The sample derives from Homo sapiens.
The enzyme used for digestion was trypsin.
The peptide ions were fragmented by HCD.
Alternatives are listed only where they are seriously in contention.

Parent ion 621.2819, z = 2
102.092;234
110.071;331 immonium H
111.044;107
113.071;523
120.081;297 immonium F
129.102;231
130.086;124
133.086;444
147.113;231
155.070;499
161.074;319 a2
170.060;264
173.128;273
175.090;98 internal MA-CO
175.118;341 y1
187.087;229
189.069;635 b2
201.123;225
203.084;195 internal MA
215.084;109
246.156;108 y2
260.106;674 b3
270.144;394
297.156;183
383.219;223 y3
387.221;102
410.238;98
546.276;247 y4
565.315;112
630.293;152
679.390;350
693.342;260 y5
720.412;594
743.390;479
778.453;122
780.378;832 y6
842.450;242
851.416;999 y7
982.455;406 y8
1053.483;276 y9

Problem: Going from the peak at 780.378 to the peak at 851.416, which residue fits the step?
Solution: The spacing of 71.038 matches alanine (A), whose residue mass is 71.037.

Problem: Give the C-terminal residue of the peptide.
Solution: R, that is, arginine.

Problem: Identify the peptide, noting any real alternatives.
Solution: GMAMASFYHAR (near certain, 99%)

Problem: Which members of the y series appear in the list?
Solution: y1, y2, y3, y4, y5, y6, y7, y8 and y9.